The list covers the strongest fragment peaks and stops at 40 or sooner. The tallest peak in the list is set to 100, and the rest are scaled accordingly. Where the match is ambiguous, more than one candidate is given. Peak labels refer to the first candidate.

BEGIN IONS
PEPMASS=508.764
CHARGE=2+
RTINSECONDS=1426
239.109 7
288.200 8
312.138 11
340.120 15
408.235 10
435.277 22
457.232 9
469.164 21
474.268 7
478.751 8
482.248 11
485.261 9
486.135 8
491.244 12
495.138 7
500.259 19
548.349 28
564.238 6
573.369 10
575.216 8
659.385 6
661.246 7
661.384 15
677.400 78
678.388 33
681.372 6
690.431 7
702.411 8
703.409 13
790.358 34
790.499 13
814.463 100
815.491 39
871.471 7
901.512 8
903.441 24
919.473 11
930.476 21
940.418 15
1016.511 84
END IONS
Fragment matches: {"288.200": "y2", "435.277": "y3", "548.349": "y4", "677.400": "y5", "814.463": "y6", "340.120": "b3", "469.164": "b4", "659.385": "y5-H2O", "564.238": "b5-H2O", "1016.511": "p"}
Suggested sequence: SDHEIFLR
ID confidence: 99%
Molecular formula: C45H69N13O14; Monoisotopic mass: 1015.5087 Da; Matched intensity: 48%; Backbone bonds with an ion: 5 of 7; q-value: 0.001; Specificity: one end was not made by the enzyme; Residues the ladder does not order: S1-D2, L7-R8

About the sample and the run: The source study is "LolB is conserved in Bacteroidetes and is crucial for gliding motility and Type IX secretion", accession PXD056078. Sample source (organism): Flavobacterium johnsoniae. The protease used was trypsin. Spectrometer: timsTOF Pro.